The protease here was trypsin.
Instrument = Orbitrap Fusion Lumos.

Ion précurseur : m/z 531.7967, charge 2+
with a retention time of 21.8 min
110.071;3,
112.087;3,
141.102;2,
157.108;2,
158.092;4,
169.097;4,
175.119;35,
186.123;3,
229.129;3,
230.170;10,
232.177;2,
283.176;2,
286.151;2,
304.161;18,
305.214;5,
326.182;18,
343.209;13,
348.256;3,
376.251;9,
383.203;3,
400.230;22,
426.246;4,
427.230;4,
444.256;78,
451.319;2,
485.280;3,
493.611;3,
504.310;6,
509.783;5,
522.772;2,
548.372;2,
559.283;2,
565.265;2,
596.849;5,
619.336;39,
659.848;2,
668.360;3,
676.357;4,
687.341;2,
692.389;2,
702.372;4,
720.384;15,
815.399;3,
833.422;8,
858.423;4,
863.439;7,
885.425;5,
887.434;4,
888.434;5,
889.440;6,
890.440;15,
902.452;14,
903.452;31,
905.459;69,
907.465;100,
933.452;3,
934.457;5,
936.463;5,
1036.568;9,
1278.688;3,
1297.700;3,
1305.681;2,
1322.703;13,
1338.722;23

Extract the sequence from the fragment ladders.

The precursor at m/z 531.7967 with charge 2+ has a neutral mass of 1061.579 Da.

y series (read from the C-terminus; start 19.018, water plus a proton):
y1 175.119: +156.101 = R
y3 343.209: +168.090 = a gap (could be A + P, in either order)
y4 444.256: +101.047 = T
y5 559.283: +115.027 = D
y6 687.341: +128.058 = Q
From the last y ion up to MH+: 375.25 = A with the terminal +304.21

b series read N-terminus first; origin at a proton (1.007):
b1 376.251: +375.244 = A with the terminal +304.21
b2 504.310: +128.059 = Q
b3 619.336: +115.026 = D
b4 720.384: +101.048 = T
The whole peptide (MH+ - H2O) lies 324.19 above the last b ion, matching an open gap

Reading, N- to C-terminus: [TMTpro]-AQDT[168.090 Da]R (unresolved stretches are given as masses).

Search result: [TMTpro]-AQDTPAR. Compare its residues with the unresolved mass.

168.090 = PA (calculated 168.090)
Whole peptide: calculated 1061.579 Da, measured 1061.579.

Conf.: 98%
Identified fragments: 112.087 imm. R-17; 157.108 y1-18; 158.092 y1-17; 175.119 y1; 229.129 y2-17; 305.214 intact tag; 326.182 y3-17; 343.209 y3; 348.256 a1; 376.251 b1; 426.246 y4-18; 427.230 y4-17; 444.256 y4; 504.310 b2; 559.283 y5; 619.336 b3; 687.341 y6; 692.389 a4; 702.372 b4-18; 720.384 b4